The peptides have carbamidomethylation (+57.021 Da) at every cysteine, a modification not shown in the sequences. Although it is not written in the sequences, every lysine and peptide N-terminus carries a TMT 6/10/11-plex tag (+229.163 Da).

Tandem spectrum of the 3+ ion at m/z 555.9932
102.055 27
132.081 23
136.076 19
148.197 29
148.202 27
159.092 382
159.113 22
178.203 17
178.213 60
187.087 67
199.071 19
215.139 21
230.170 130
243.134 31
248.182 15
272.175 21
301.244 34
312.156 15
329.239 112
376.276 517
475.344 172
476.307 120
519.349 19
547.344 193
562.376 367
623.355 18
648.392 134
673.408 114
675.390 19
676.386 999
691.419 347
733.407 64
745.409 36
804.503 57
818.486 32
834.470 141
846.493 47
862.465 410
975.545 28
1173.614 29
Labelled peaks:
376.28 y(1)
475.34 y(2)
562.38 y(3)
691.42 y(4)
804.50 y(5)
329.24 b(1)
476.31 b(2)
547.34 b(3)
676.39 b(4)
862.47 b(5)
975.55 b(6)
673.41 y(4)-H2O
1173.61 b(8)-H2O
301.24 a(1)
519.35 a(3)
648.39 a(4)
834.47 a(5)
215.14 int(LE-CO)
243.13 int(LE)
102.06 imm. E
159.09 imm. W
230.17 intact tag
ID: VFAEWLESVK (prob. 0.99)
Modified residues: only the fixed ones | Elemental formula: C74[13C]8H126N14[15N]2O20 | Mass error: +2.1 ppm | Share of listed intensity explained: 89% | Bonds covered: 9 of 9 | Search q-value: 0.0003 | Protein match: Complement component C6 (C6, A0ABI7YTL9) | Position in protein: 467-476

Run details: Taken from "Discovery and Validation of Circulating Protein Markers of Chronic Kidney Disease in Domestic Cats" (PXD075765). Taxonomy: Felis catus. The peptides come from proteins digested with trypsin. Spectra from Orbitrap Fusion Lumos.